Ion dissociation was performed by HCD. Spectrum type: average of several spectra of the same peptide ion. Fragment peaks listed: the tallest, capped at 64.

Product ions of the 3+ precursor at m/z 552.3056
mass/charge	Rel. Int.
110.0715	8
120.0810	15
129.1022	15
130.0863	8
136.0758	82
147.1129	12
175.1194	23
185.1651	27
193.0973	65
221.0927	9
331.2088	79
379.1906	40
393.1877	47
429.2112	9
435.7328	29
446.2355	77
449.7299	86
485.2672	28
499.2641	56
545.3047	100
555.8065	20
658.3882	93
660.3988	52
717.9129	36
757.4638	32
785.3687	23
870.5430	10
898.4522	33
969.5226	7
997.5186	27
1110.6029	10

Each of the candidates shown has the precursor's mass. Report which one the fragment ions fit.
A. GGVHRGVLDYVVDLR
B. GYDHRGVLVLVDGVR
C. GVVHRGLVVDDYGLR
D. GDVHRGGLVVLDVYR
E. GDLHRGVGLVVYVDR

Answer: B

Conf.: 0.99
Explained peaks: 175.1194 = y1, 331.2088 = y3, 446.2355 = y4, 545.3047 = y5, 658.3882 = y6, 757.4638 = y7, 870.5430 = y8, 660.3988 = y12²⁺, 717.9129 = y13²⁺, 221.0927 = b2, 785.3687 = b7, 393.1877 = b7²⁺, 898.4522 = b8, 449.7299 = b8²⁺, 997.5186 = b9, 499.2641 = b9²⁺, 1110.6029 = b10, 555.8065 = b10²⁺, 429.2112 = y4-NH3, 193.0973 = a2, 969.5226 = a9, 110.0715 = imm H, 136.0758 = imm Y